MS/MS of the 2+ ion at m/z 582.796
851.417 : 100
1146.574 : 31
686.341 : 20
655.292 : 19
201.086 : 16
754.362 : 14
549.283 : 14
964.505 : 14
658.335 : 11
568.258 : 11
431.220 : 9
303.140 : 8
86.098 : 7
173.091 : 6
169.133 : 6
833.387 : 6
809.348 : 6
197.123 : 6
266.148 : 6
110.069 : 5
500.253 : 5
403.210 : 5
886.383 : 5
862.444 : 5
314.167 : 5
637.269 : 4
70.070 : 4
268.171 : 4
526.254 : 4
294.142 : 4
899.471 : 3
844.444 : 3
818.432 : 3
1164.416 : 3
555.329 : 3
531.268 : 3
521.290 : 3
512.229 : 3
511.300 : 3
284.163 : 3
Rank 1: EALPVSHGAHF
Match confidence: very high
Calculated monoisotopic mass: 1163.5724 Da
Explained intensity: 56%
Cleavages seen: 7 of 10
Organism: Homo sapiens
Measured neutral mass: 1163.577 Da
Fragment matches: imm L/I at 86.098 | imm H at 110.069 | a2 at 173.091 | b2 at 201.086 | y2 at 303.140 | b3 at 314.167 | b10++ at 500.253 | y5 at 568.258 | y6 at 655.292 | y7 at 754.362 | b9-H2O at 844.444 | y8 at 851.417 | b9 at 862.444 | y9 at 964.505

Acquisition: The sample material stems from Homo sapiens. Sample details: strain: LCL 721.220; material: B-lymphoblast cell line; genotype: HLA-B*44:05 with tapasin; extract: MHC class I immunoaffinity purified peptides, acid eluted; fraction: 4. Note that the peptides were measured with no protease digestion. Instrument of acquisition: TripleTOF 5600.